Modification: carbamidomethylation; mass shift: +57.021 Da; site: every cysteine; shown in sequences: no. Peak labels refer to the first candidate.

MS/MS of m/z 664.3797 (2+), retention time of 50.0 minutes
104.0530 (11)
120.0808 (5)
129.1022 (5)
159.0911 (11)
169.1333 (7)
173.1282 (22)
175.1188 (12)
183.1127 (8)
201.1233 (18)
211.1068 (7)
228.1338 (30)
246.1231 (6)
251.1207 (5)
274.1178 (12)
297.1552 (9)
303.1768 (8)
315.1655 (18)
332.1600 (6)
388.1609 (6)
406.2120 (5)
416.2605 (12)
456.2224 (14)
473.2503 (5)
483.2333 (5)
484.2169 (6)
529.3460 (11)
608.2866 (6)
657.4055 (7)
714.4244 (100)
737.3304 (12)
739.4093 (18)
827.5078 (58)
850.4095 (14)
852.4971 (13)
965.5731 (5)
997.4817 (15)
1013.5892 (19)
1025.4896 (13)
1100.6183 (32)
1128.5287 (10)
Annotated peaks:
y1 +R: 175.1188
y2 +Q: 303.1768
y3 +L: 416.2605
y4 +I: 529.3460
y5 +Q: 657.4055
y6 +G: 714.4244
y7 +L: 827.5078
y8 +W: 1013.5892
y9 +S: 1100.6183
b2 +LN: 228.1338
b3 +S: 315.1655
b2-NH3: 211.1068
b3-H2O: 297.1552
b4-H2O: 483.2333
b4-NH3: 484.2169
int(SW-CO): 246.1231
int(SW): 274.1178
int(NSW): 388.1609
Imm-W: 159.0911
Proposed peptide: LNSWLGQILQR (confidence 0.99)
Modifications: none
Theoretical neutral mass: 1326.7408 Da
Error: +3.0 ppm
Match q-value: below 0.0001
From protein: Pyridoxal-dependent decarboxylase domain-containing protein 1 (NEZAVI_LOCUS2225, A0A9P0E3Q7)
Residues: 440-450
Measured neutral mass: 1326.745 Da
Stretches of unproven order: L1-N2

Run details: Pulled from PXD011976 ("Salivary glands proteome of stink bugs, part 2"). Organism(s): Nezara viridula. Sample details: material: salivary glands; sex and stage: mature female; extract: soluble protein extract, trypsin digest. The digest was prepared with trypsin. Data acquired on Q Exactive Plus.